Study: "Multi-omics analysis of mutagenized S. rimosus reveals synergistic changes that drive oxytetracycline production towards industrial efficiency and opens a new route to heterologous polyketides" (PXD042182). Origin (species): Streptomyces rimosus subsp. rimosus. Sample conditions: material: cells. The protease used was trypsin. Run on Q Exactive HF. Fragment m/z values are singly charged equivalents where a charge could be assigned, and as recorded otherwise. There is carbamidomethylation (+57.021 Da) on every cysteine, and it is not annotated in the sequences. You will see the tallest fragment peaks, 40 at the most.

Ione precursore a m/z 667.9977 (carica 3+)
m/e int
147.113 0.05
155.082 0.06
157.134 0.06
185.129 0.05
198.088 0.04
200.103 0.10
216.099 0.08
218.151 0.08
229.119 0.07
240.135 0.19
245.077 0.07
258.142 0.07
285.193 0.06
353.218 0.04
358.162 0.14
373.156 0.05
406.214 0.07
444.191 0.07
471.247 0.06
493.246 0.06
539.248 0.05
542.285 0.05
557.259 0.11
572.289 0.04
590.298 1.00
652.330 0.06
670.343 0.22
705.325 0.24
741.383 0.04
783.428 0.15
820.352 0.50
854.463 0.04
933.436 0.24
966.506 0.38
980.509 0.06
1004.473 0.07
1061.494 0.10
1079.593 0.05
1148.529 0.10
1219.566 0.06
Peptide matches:
* AGAIDELLASGALDDPSGMAK [99%]
Molecular formula: C84H140N22O32S
Calculated mass: 2000.9725 Da
Mass error: -0.6 ppm
Bond coverage: 15 of 20
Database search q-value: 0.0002
From protein: PspA/IM30 family protein (SRIMR7_30185, A0ABY3ZD84)
Residues: 181-201
Protein's organism: Streptomyces rimosus
Order not fixed by the main ion series: A1-A3, I4-E6, G18-M19
Interpreted peaks:
| m/z | ion |
|---|---|
| 147.113 | y1 |
| 218.151 | y2 |
| 406.214 | y4 |
| 493.246 | y5 |
| 590.298 | y6 |
| 705.325 | y7 |
| 820.352 | y8 |
| 933.436 | y9 |
| 1004.473 | y10 |
| 1061.494 | y11 |
| 1148.529 | y12 |
| 1219.566 | y13 |
| 200.103 | b3 |
| 557.259 | b6 |
| 670.343 | b7 |
| 783.428 | b8 |
| 854.463 | b9 |
| 572.289 | y6-H2O |
| 539.248 | b6-H2O |
| 652.330 | b7-H2O |
| 980.509 | b11-H2O |
| 157.134 | AI-CO internal |
| 185.129 | AI internal |
| 198.088 | ASG-H2O internal |
| 216.099 | ASG internal |
| 229.119 | ID internal |
| 245.077 | DE internal |
| 358.162 | IDE internal |
| 373.156 | PSGM internal |
| 444.191 | PSGMA internal |
| 471.247 | IDEL internal |